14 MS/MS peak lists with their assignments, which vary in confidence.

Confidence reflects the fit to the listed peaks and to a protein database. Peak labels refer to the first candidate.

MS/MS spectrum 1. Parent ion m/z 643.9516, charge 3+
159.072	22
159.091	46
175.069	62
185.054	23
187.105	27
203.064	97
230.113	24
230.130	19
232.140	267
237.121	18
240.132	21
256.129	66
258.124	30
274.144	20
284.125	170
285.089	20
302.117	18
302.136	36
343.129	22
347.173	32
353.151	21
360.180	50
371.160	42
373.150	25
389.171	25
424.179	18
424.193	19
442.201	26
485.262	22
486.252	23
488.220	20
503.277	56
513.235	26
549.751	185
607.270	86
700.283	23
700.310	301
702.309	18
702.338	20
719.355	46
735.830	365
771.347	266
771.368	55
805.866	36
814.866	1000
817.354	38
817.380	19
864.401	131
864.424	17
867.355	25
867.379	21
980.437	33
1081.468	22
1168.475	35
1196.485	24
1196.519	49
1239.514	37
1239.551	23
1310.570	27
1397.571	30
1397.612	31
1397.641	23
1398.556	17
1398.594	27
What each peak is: 232.14: y2+ +GR, 347.17: y3+ +D, 503.28: y4+ +R, 719.36: y6+ +TD, 360.18: y6++, 549.75: y9++ +TYD, 607.27: y10++ +D, 700.31: y11++ +W, 735.83: y12++ +A, 771.35: y13++ +A, 814.87: y14++ +S, 864.40: y15++ +V, 302.14: b3+ +DSV, 389.17: b4+ +S, 485.26: y4-H2O+, 486.25: y4-NH3+, 702.34: y6-NH3+, 817.35: y7-NH3+, 980.44: y8-NH3+, 1081.47: y9-NH3+, 1196.49: y10-NH3+, 805.87: y14-H2O++, 185.05: b2-H2O+, 284.13: b3-H2O+, 371.16: b4-H2O+, 442.20: b5-H2O+, 513.24: b6-H2O+, 274.14: a3+, 302.12: internal-WD, 488.22: internal-DTDR, 159.09: immonium W
Ranking:
1) DSVSAAWDTYDTDRDGR (confident)
Mass error: +10.0 ppm; Cleavages seen: 11 of 16; Organism: Homo sapiens

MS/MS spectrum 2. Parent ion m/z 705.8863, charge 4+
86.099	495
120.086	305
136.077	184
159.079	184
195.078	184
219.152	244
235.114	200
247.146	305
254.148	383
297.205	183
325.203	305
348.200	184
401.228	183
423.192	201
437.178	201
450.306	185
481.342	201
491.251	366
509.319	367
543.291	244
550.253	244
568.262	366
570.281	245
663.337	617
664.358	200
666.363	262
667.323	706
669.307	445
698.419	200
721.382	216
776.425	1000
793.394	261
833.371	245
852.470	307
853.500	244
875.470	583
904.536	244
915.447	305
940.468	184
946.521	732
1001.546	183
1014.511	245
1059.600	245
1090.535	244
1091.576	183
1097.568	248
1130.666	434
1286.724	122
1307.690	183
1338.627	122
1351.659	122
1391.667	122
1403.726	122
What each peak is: 550.25: y4+, 663.34: y5+ +L, 776.43: y6+ +I, 875.47: y7+ +V, 946.52: y8+ +A, 1059.60: y9+ +L, 1130.67: y10+ +A, 1286.72: y12+ +GV, 247.15: b2+ +VF, 348.20: b3+ +T, 915.45: b9+, 1014.51: b10+ +V, 1001.55: y18-H2O++, 219.15: a2+, 86.10: immonium L/I, 136.08: immonium Y
Ranking:
1) VFTPGQGNNVYIFPGVALAVILC[Carbamidomethyl]NTR (fairly confident)
Mass error: +13.0 ppm; Cleavages seen: 12 of 25; Organism: Homo sapiens

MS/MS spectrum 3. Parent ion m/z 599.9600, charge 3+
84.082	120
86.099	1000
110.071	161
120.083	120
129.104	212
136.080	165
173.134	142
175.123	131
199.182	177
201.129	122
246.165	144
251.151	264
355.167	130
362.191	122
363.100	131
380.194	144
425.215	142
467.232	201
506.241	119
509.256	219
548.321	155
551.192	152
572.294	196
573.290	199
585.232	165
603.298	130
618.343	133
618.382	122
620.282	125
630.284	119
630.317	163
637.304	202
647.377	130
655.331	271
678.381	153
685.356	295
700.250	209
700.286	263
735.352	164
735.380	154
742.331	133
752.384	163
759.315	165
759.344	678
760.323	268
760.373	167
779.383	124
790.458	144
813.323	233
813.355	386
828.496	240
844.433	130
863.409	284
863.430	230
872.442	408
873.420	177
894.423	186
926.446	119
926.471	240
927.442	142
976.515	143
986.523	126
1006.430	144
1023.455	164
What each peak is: 585.23: y4+, 700.25: y5+ +D, 813.36: y6+ +L, 926.45: y7+ +L, 251.15: b2+ +HL, 380.19: b3+ +E, 467.23: b4+ +S, 630.28: b5+ +Y, 759.34: b6+ +E, 129.10: y1-H2O+, 84.08: immonium K-NH3, 86.10: immonium L/I, 110.07: immonium H
Ranking:
1) HLESYEILLDC[Carbamidomethyl]YDK (confident)
Mass error: +16.2 ppm; Cleavages seen: 9 of 13; Organism: Homo sapiens

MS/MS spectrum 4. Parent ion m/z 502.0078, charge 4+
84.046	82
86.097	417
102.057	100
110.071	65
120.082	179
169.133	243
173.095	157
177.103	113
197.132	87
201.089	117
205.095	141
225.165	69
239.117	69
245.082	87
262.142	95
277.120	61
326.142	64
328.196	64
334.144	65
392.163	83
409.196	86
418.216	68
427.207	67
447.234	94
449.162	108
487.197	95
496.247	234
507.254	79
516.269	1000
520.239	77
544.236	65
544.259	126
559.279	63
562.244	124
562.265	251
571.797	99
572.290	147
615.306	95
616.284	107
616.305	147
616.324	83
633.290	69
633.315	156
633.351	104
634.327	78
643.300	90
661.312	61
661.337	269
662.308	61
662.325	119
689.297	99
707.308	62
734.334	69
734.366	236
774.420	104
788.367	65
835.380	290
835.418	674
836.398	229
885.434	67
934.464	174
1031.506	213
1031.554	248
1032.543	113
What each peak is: 262.14: y2+ +DK, 496.25: y4+ +SF, 633.29: y5+ +H, 734.33: y6+ +T, 835.38: y7+ +T, 934.46: y8+ +V, 1031.51: y9+ +P, 516.27: y9++, 616.31: y11++ +AE, 562.24: b5+, 661.31: b6+ +V, 616.28: y5-NH3+, 409.20: y7-H2O++, 507.25: y9-H2O++, 835.42: y15-H2O++, 544.24: b5-H2O+, 643.30: b6-H2O+, 633.32: a6+, 205.10: internal-GF, 326.14: internal-THS, 449.16: internal-GFED, 86.10: immonium L/I, 110.07: immonium H, 120.08: immonium F
Ranking:
1) LGFEDVIAEPVTTHSFDK (confident)
Mass error: +9.0 ppm; Cleavages seen: 10 of 17; Organism: Homo sapiens

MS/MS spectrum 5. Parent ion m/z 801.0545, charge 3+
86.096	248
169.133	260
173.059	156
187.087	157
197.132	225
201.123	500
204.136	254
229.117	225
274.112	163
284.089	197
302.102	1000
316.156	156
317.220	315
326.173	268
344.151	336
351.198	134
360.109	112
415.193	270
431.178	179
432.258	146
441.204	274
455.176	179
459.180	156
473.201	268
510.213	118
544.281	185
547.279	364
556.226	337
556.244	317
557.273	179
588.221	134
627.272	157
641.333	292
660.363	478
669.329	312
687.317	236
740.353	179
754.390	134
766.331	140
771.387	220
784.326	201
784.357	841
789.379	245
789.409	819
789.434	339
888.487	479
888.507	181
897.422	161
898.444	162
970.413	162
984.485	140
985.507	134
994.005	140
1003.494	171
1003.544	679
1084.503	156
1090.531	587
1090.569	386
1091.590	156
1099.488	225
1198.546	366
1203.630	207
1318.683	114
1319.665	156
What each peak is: 204.14: y2+ +GK, 317.22: y3+ +L, 432.26: y4+ +D, 547.28: y5+ +D, 660.36: y6+ +L, 789.41: y7+ +E, 888.49: y8+ +V, 1003.49: y9+ +D, 1090.53: y10+ +S, 1203.63: y11+ +L, 173.06: b2+ +DG, 302.10: b3+ +E, 415.19: b4+ +L, 740.35: b7+ +PVE, 970.41: b9+ +DD, 1198.55: b11+ +ID, 771.39: y7-H2O+, 985.51: y9-H2O+, 284.09: b3-H2O+, 274.11: a3+, 316.16: internal-DLS, 326.17: internal-PVE, 344.15: internal-VED, 360.11: internal-EDD, 441.20: internal-PVED, 459.18: internal-VEDD, 86.10: immonium L/I
Ranking:
1) DGELPVEDDIDLSDVELDDLGK (confident)
Mass error: +14.5 ppm; Cleavages seen: 15 of 21; Organism: Homo sapiens

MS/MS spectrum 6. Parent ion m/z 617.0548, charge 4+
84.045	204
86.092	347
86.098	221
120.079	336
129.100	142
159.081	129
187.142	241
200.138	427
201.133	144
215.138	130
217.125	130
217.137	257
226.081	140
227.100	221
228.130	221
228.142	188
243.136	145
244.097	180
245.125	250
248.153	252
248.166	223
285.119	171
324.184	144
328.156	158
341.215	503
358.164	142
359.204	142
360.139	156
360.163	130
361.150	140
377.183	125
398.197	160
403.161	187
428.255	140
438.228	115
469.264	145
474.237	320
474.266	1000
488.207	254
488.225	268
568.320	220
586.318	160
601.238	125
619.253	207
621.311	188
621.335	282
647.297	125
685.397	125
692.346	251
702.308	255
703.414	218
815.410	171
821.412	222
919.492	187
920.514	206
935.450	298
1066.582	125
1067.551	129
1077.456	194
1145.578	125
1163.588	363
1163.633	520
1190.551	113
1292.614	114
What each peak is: 248.17: y2+ +TK, 474.27: y4+ +PE, 621.34: y5+ +F, 821.41: y7+ +EA, 935.45: y8+ +N, 1163.59: y10+ +DL, 1292.61: y11+ +E, 228.13: b2+ +NL, 341.22: b3+ +I, 568.32: b5-NH3+, 200.14: a2+, 358.16: internal-IED, 84.05: immonium E-H2O, 86.10: immonium L/I, 120.08: immonium F
Ranking:
1) NLIPFDQMTIEDLNEAFPETK (fairly confident)
Mass error: +2.8 ppm; Cleavages seen: 9 of 20; Organism: Homo sapiens

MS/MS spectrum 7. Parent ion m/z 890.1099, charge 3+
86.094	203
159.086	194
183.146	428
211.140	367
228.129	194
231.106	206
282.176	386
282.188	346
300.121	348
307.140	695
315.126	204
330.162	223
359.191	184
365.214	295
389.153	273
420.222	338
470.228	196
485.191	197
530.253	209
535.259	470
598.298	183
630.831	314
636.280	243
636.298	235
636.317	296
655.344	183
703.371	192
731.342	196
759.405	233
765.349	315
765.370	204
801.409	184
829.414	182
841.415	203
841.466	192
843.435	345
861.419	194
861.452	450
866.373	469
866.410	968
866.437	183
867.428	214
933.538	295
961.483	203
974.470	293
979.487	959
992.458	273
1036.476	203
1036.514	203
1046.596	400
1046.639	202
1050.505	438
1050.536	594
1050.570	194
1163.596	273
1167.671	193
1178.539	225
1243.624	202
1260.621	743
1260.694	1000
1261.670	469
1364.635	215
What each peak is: 307.14: y2+ +C[Carbamidomethyl]K, 420.22: y3+ +I, 535.26: y4+ +D, 636.30: y5+ +T, 765.35: y6+ +E, 866.37: y7+ +T, 979.49: y8+ +L, 1050.51: y9+ +A, 1163.60: y10+ +L, 1260.62: y11+ +P, 630.83: y11++, 861.42: b9+, 992.46: b10+ +M, 961.48: y8-H2O+, 1243.62: y11-NH3+, 315.13: b4-H2O+, 843.44: b9-H2O+, 974.47: b10-H2O+, 330.16: internal-TDI, 86.09: immonium L/I
Ranking:
1) SASSSTINLMVSTEPLALTETDIC[Carbamidomethyl]K (fairly confident)
Mass error: +3.6 ppm; Cleavages seen: 12 of 24; Organism: Homo sapiens

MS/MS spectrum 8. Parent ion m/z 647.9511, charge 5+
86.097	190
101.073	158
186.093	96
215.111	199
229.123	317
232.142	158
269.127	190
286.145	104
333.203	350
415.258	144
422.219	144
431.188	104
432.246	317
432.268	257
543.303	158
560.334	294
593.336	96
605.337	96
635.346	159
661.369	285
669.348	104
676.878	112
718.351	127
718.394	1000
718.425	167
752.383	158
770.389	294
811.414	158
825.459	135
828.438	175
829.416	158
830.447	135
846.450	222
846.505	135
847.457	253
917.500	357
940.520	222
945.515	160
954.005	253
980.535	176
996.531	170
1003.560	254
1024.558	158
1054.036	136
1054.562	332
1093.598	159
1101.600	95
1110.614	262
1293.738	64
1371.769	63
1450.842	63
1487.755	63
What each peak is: 232.14: y2+ +GR, 432.27: y4+ +VT, 661.37: y6+ +TQ, 718.39: y7+ +G, 846.45: y8+ +Q, 917.50: y9+ +A, 229.12: b2+ +ID, 635.35: b6+, 954.01: b18++, 215.11: y2-NH3+, 543.30: y5-NH3+, 828.44: y8-H2O+, 829.42: y8-NH3+, 286.15: internal-DLG, 422.22: internal-NVAH, 86.10: immonium L/I
Ranking:
1) IDLGVHVDGFIANVAHTFVVDVAQGTQVTGR (tentative)

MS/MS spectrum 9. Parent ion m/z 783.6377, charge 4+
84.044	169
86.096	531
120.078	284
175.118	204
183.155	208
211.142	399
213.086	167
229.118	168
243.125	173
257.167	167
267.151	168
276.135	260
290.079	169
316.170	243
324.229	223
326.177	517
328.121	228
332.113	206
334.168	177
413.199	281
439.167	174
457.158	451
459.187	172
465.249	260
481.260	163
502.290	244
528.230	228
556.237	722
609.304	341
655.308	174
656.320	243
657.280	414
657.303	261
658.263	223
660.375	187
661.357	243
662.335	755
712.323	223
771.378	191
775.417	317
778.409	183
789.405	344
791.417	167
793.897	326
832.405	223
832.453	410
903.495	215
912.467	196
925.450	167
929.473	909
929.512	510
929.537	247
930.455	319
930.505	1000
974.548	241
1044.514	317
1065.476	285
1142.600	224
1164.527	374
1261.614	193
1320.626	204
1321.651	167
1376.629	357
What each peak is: 175.12: y1+ +R, 502.29: y4+ +EVV, 662.34: y5+ +C[Carbamidomethyl], 775.42: y6+ +L, 929.47: y8+ +PG, 465.25: y8++, 1044.51: y9+ +D, 609.30: b5+, 1164.53: b10+, 1320.63: b12+ +VG, 912.47: y8-NH3+, 316.17: b3-H2O+, 324.23: internal-ILP, 457.16: internal-PDDE, 84.04: immonium E-H2O, 86.10: immonium L/I
Ranking:
1) VSFFQPDDEVVGILPLDSEDPGLC[Carbamidomethyl]EVVR (fairly confident)
Mass error: +1.5 ppm; Cleavages seen: 9 of 27; Organism: Homo sapiens

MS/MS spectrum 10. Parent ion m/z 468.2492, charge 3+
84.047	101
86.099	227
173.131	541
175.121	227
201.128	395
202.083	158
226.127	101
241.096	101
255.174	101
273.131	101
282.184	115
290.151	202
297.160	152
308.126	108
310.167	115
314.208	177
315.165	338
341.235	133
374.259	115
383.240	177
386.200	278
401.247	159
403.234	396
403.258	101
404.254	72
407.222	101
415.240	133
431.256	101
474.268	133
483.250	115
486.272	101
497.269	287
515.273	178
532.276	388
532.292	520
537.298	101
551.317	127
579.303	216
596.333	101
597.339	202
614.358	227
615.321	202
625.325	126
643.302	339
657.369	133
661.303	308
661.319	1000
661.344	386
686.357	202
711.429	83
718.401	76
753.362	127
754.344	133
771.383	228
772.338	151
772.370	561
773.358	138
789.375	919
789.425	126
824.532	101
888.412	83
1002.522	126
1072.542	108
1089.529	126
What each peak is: 175.12: y1+ +R, 290.15: y2+ +D, 403.23: y3+ +L, 532.28: y4+ +E, 661.32: y5+ +E, 789.38: y6+ +Q, 1089.53: y9+ +SNV, 201.13: b2+ +TV, 314.21: b3+ +L, 401.25: b4+ +S, 515.27: b5+ +N, 614.36: b6+ +V, 386.20: y3-NH3+, 643.30: y5-H2O+, 771.38: y6-H2O+, 772.34: y6-NH3+, 383.24: b4-H2O+, 497.27: b5-H2O+, 596.33: b6-H2O+, 597.34: b6-NH3+, 173.13: a2+, 202.08: internal-SN, 84.05: immonium E-H2O, 86.10: immonium L/I
Ranking:
1) TVLSNVQEELDR (confident)
Mass error: +11.2 ppm; Cleavages seen: 10 of 11; Organism: Homo sapiens

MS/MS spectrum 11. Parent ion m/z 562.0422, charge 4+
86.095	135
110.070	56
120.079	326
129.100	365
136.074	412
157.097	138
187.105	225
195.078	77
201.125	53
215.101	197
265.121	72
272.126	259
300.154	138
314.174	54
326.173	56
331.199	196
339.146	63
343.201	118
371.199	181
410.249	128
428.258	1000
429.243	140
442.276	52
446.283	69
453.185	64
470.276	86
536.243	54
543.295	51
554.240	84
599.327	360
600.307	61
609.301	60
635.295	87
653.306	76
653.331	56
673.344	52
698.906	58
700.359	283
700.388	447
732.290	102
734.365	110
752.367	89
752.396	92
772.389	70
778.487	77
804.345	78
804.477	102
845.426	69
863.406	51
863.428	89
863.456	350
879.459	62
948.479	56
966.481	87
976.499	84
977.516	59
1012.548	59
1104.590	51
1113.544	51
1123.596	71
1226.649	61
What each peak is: 331.20: y3+ +PSK, 428.26: y4+ +P, 599.33: y6+ +GN, 700.36: y7+ +T, 863.43: y8+ +Y, 976.50: y9+ +L, 1123.60: y10+ +F, 157.10: b2+ +GV, 272.13: b3+ +D, 371.20: b4+ +V, 314.17: y3-NH3+, 410.25: y4-H2O+, 845.43: y8-H2O+, 129.10: a2+, 343.20: a4+, 265.12: internal-YT, 339.15: internal-HSN, 86.10: immonium L/I, 110.07: immonium H, 120.08: immonium F, 136.07: immonium Y
Ranking:
1) GVDVVVGGHSNTFLYTGNPPSK (fairly confident)
Mass error: +9.9 ppm; Cleavages seen: 10 of 21; Organism: Homo sapiens

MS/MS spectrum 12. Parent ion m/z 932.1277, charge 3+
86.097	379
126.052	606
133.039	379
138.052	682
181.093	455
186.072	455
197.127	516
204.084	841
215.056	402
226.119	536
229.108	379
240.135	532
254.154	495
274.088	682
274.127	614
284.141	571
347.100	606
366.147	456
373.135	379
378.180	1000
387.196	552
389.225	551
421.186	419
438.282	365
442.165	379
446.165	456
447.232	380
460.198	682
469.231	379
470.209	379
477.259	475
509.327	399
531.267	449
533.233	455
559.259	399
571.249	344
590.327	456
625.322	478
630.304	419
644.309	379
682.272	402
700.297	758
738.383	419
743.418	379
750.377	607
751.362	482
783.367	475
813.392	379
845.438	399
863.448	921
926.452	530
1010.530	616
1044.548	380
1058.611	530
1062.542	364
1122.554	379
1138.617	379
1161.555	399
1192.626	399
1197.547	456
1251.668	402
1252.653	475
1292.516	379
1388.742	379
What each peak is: 378.18: y3+ +C[Carbamidomethyl]AK, 477.26: y4+ +V, 590.33: y5+ +I, 750.38: y6+ +C[Carbamidomethyl], 863.45: y7+ +L, 1010.53: y8+ +F, 1251.67: y10+ +IQ, 274.13: b2+ +LC[Carbamidomethyl], 460.20: b4+ +GE, 559.26: b5+ +V, 531.27: a5+, 926.45: p-NH3+++, 86.10: immonium L/I
Ranking:
1) LC[Carbamidomethyl]GEVLATPTENEEIQFLC[Carbamidomethyl]IVC[Carbamidomethyl]AK (fairly confident)
Mass error: +8.1 ppm; Cleavages seen: 10 of 23; Organism: Homo sapiens

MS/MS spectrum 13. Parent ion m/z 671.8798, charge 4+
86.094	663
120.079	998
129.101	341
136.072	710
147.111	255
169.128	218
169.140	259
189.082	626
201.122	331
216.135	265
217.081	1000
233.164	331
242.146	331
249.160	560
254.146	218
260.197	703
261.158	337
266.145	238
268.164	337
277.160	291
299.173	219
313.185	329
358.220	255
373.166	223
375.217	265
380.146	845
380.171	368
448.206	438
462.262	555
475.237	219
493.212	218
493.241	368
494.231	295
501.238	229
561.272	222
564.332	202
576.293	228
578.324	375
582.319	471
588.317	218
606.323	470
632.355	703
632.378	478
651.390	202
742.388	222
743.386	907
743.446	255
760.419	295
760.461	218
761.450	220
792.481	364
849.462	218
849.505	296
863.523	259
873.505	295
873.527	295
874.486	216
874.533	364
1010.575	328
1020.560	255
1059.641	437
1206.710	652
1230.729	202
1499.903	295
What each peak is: 147.11: y1+ +K, 260.20: y2+ +L, 375.22: y3+ +D, 462.26: y4+ +S, 632.36: y6+ +GL, 760.42: y7+ +Q, 873.51: y8+ +L, 1020.56: y9+ +F, 1230.73: y11+ +PI, 217.08: b2+ +SE, 380.15: b3+ +Y, 606.32: b5+ +LL, 129.10: y1-H2O+, 743.39: y7-NH3+, 849.46: y16-NH3++, 268.16: internal-PVA, 299.17: internal-LQG, 313.19: internal-PSK, 86.09: immonium L/I, 120.08: immonium F
Ranking:
1) SEYLLPVAPSKPTAPIFLQGLSDLK (confident)
Mass error: +2.4 ppm; Cleavages seen: 12 of 24; Organism: Homo sapiens

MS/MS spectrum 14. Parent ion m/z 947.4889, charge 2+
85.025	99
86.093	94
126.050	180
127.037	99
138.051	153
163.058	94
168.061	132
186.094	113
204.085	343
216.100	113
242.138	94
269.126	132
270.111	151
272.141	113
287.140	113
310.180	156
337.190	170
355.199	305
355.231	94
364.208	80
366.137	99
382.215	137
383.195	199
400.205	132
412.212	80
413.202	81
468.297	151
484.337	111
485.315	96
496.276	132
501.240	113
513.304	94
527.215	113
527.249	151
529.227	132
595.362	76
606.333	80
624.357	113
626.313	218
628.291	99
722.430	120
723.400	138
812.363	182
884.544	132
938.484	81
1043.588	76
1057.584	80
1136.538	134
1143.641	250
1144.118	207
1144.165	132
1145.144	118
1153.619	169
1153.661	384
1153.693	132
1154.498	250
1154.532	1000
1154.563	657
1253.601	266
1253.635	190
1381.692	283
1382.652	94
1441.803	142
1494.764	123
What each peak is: 310.18: y2+ +YK, 812.36: y7+, 529.23: y10++ +SSA, 1154.50: y11+ +P, 1253.60: y12+ +V, 287.14: b3+ +QGT, 513.30: b5+ +LI, 269.13: b3-H2O+, 270.11: b3-NH3+, 382.22: b4-H2O+, 383.20: b4-NH3+, 496.28: b5-NH3+, 722.43: b7-H2O+, 723.40: b7-NH3+, 938.48: p-H2O++, 216.10: internal-SAG
Ranking:
1) QGTLIQVPSSAGEVGC[Carbamidomethyl]YK (fairly confident)
Mass error: +17.4 ppm; Cleavages seen: 7 of 17; Organism: Homo sapiens

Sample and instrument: The analysed material came from Homo sapiens. Raw data were re-searched with three search engines and a combined score under target-decoy FDR control. Runs are repeated analyses of the same fibroblast line, with no experimental groups. Enzyme used for proteolysis: trypsin. Spectra from TripleTOF 5600.